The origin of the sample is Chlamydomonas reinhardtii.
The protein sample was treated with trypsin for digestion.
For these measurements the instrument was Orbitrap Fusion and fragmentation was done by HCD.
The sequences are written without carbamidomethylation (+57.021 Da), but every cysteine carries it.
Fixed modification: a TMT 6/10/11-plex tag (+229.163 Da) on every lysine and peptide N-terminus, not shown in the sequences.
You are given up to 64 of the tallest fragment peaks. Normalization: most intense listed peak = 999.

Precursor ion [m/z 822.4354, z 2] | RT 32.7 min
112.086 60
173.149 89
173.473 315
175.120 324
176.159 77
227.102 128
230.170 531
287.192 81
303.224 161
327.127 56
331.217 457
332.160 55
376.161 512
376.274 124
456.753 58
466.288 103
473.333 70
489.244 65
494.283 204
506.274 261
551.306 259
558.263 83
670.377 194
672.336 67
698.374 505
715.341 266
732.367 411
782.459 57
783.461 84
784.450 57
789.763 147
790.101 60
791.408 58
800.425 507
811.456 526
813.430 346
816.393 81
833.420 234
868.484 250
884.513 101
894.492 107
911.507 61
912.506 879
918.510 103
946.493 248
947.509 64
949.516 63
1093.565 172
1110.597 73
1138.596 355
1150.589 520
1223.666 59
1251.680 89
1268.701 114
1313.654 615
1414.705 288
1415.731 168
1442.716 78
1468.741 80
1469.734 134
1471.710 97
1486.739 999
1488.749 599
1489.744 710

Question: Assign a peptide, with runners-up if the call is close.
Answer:
- TYGFLTPELW[Dioxidation]R, good

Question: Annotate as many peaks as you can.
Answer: {"b6": 912.506, "y10": 1313.654, "cleaved tag": 230.170, "b5": 811.456, "y9": 1150.589, "y2-NH3": 376.161, "b4": 698.374, "b1": 331.217, "y5": 732.367, "b8": 1138.596, "precursor-H2O++": 813.430, "y1": 175.120, "y5-NH3": 715.341, "y3": 506.274, "b3": 551.306, "y7": 946.493, "y6": 833.420, "b2": 494.283, "a4": 670.377, "y8": 1093.565, "a1": 303.224, "b10": 1469.734, "internal-PE": 227.102, "b6-H2O": 894.492, "a2": 466.288, "a6": 884.513, "b9": 1251.680, "a5": 783.461, "y6-NH3": 816.393, "a8": 1110.597, "y3-NH3": 489.244, "immonium R-NH3": 112.086, "internal-LW[Dioxidation]": 332.160}

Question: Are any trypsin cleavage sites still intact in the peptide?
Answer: None present.